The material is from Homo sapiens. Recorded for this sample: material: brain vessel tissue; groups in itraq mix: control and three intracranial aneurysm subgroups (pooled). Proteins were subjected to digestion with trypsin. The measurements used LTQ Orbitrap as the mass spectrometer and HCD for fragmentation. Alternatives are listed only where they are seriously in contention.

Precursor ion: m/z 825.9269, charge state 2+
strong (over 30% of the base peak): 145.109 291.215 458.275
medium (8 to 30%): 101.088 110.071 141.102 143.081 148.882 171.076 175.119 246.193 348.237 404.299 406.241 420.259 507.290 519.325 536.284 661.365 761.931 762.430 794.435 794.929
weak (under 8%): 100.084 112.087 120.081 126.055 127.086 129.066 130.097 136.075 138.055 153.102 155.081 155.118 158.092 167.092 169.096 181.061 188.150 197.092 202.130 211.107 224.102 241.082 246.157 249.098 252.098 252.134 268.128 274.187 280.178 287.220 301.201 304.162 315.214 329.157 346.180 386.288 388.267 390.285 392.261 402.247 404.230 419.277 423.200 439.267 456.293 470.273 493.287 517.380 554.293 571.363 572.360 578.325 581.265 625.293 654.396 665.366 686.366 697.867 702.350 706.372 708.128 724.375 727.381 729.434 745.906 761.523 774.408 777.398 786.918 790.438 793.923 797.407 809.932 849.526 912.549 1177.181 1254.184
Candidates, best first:
1) [+144.1021]-VVDLM[+15.9949]AHM[+15.9949]ASK[+144.1021]E, probability 90%
Mods: an iTRAQ 4-plex tag on the N-terminus, oxidation on M5, oxidation on M8 and an iTRAQ 4-plex tag on K11
Precursor error: +1.9 ppm
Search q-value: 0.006
Stretches of unproven order: V1-D3, M5-M8, K11-E12
Peaks accounted for:
imm(H): 110.071
cleaved tag: 145.109
y2-H2O: 402.247
y2: 420.259
y6-NH3 2+: 423.200
b3: 458.275
y3: 507.290
b4: 571.363
y4: 578.325
b5-CH4SO: 654.396
y5-CH4SO: 661.365
precursor-CH4SO 2+: 793.923